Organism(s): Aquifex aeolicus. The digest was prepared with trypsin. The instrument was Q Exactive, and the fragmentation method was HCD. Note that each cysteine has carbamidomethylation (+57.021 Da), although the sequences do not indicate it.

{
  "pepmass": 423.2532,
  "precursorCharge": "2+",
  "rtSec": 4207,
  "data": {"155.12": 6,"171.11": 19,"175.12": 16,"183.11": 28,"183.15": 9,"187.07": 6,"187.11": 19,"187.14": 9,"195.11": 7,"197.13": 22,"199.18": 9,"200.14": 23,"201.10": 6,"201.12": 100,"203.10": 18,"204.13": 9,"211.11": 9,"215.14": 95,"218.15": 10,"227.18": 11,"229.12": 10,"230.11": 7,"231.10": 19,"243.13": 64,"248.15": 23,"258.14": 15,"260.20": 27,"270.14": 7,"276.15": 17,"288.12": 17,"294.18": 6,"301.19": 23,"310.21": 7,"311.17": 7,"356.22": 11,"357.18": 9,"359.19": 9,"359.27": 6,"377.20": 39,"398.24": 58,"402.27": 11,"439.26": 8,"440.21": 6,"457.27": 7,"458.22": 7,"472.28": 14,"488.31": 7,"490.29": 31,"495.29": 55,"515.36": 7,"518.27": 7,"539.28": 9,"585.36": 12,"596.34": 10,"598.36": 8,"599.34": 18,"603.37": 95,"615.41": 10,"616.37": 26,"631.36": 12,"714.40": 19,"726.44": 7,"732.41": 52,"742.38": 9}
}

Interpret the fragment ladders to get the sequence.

At charge 2+, a precursor m/z of 423.2532 gives a neutral mass of 844.492 Da.

From a start of water plus a proton (19.018), the y ions read from the C-terminal end:
y2 276.15: +257.13 = a gap, perhaps A + W, or E + K, or R + T
y3 377.20: +101.05 = T
y4 490.29: +113.09 = L/I
y5 603.37: +113.08 = L/I
y6 732.41: +129.04 = E
The last y ion falls 113.09 short of MH+, which corresponds to L/I

b ladder (N-terminus first), start = proton (1.007):
b2 243.13: +242.12 = a gap, perhaps E + L/I, or K + N
b3 356.22: +113.09 = L/I

Reading, N- to C-terminus: LELLT[257.13] (unresolved stretches are given as masses). L stands for leucine or isoleucine, which have the same mass.

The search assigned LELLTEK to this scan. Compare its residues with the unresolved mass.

257.13: EK, 257.138 by calculation
Total: 844.491 Da calculated, 844.492 Da from the precursor.

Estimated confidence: 0.98
Explained peaks: 215.14 (a2) | 243.13 (b2) | 258.14 (y2-H2O) | 276.15 (y2) | 356.22 (b3) | 359.19 (y3-H2O) | 377.20 (y3) | 457.27 (internal ELLT) | 472.28 (y4-H2O) | 490.29 (y4) | 585.36 (y5-H2O) | 603.37 (y5) | 714.40 (y6-H2O) | 732.41 (y6)